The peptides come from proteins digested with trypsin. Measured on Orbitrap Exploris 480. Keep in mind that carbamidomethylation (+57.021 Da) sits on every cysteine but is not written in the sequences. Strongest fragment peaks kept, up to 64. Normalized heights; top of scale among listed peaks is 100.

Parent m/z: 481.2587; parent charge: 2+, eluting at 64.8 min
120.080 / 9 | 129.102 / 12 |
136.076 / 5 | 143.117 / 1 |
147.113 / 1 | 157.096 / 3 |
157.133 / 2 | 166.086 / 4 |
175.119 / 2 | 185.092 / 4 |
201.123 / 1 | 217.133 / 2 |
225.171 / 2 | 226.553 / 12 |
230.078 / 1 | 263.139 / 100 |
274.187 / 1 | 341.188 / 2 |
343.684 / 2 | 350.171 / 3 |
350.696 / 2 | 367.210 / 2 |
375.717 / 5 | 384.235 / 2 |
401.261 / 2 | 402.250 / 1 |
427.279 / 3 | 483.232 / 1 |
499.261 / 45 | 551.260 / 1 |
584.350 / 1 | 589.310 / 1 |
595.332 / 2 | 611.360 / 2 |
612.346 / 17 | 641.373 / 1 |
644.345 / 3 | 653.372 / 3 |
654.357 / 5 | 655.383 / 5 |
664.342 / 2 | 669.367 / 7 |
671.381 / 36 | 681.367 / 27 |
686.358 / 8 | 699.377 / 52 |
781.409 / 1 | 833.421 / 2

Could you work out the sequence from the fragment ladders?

The precursor sits at m/z 481.2587 with charge 2+, so the neutral mass is 960.503 Da.

y series, read from the C-terminus, starting from water plus a proton (19.018):
y1 166.086: +147.068 = F
y2 263.139: +97.053 = P
y3 350.171: +87.032 = S
Difference between MH+ and the last y ion: 611.34 = a gap, not read here

b ladder, starting at 1.007 for a proton, read from the N-terminus:
b(n) 384.235: +383.228 = a gap, not read here
b(n) 499.261: +115.026 = D
b(n) 612.346: +113.085 = L/I
b(n) 699.377: +87.031 = S
Going from the last b ion to the whole peptide (MH+ minus water): 244.12 = maybe F + P, or L/I + M; order not shown

Reading, N- to C-terminus: [383.228 Da]DLSPF (unresolved stretches are given as masses). L stands for leucine or isoleucine, which have the same mass.

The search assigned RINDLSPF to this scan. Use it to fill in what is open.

383.228 Da is RIN, whose residues add up to 383.228.
Peptide mass: 960.503 Da (calculated).

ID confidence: secure
Fragment matches: 120.08 [immonium F], 157.10 [internal SP-CO], 166.09 [y1], 185.09 [internal SP], 201.12 [internal LS], 230.08 [internal ND], 263.14 [y2], 341.19 [b6-H2O(2+)], 350.17 [y3], 367.21 [b3-NH3], 384.24 [b3], 499.26 [b4], 584.35 [a5], 612.35 [b5], 671.38 [a6], 681.37 [b6-H2O], 699.38 [b6]